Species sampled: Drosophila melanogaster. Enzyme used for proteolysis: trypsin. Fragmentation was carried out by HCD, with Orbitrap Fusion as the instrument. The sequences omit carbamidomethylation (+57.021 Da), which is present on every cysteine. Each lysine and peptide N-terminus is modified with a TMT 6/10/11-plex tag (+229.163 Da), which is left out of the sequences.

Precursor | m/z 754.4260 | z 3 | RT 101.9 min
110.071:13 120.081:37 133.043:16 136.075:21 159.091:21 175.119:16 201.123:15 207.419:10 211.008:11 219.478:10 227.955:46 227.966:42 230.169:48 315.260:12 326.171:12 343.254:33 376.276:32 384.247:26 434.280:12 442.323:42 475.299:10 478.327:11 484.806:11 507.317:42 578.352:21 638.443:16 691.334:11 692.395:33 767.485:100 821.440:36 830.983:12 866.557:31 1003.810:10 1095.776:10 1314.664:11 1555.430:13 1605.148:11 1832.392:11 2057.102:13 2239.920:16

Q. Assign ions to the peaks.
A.
imm(C(cam))	133.043
int(VT)	201.123
tag ion	230.169
a1	315.260
int(PVE)	326.171
b1	343.254
y1	376.276
b2	442.323
y2	507.317
y3	578.352
b4	638.443
y4	692.395
b5	767.485
y5	821.440
b6	866.557

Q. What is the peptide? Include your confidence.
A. IVPVEVTCSLLENAMK
Confidence in the match: firm, 99%

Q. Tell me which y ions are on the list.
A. y1, y2, y3, y4 and y5.

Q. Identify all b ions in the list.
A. b1, b2, b4, b5 and b6.

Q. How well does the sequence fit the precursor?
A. The calculated m/z is 754.4265, so the error is -0.7 ppm.

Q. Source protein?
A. adenylate kinase (Cmpk, Q8IGD0), residues 173 to 188.